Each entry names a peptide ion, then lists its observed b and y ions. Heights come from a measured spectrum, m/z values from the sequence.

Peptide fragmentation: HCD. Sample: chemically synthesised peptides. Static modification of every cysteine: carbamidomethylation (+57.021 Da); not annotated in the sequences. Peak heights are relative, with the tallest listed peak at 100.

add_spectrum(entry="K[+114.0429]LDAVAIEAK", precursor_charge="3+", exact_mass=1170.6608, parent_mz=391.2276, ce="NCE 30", mz_array=[147.11, 218.15, 236.13, 347.19, 356.23, 460.28, 471.26, 531.31, 542.29, 630.38, 641.36, 701.42, 712.40, 816.45], intensity_array=[30, 54, 4, 31, 13, 42, 31, 100, 65, 12, 12, 11, 7, 6], label=["y1", "y2", "b3^2+", "y3", "b2", "y4", "b3", "y5", "b4", "y6", "b5", "y7", "b6", "y8"])

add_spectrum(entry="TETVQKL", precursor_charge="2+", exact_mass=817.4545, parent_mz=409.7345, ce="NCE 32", mz_array=[132.10, 231.10, 244.17, 260.20, 332.15, 388.26, 487.32, 588.37, 687.37, 717.41], intensity_array=[22, 100, 3, 95, 13, 41, 19, 65, 3, 8], label=["y1", "b2", "y4^2+", "y2", "b3", "y3", "y4", "y5", "b6", "y6"])

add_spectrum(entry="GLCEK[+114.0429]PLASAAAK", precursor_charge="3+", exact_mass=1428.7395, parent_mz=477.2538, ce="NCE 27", mz_array=[147.11, 171.11, 218.15, 224.13, 259.65, 289.19, 331.14, 351.67, 360.22, 364.72, 400.19, 447.26, 456.73, 460.19, 485.79, 492.25, 518.29, 550.31, 630.32, 631.38, 702.32, 728.43, 799.38, 912.46, 970.57, 983.50], intensity_array=[8, 18, 10, 3, 1, 11, 14, 5, 12, 45, 5, 42, 2, 9, 15, 1, 83, 3, 39, 28, 17, 100, 3, 2, 5, 1], label=["y1", "b2", "y2", "y5^2+", "y6^2+", "y3", "b3", "b5^2+", "y4", "y8^2+", "b6^2+", "y5", "b7^2+", "b4", "y9^2+", "b8^2+", "y6", "y10^2+", "y11^2+", "y7", "b5", "y8", "b6", "b7", "y9", "b8"])

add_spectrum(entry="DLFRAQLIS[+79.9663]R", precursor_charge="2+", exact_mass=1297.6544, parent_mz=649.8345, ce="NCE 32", mz_array=[175.12, 229.12, 532.29, 603.32, 731.38, 844.47, 957.55], intensity_array=[57, 58, 53, 26, 66, 100, 30], label=["y1", "b2", "b4", "b5", "b6", "b7", "b8"])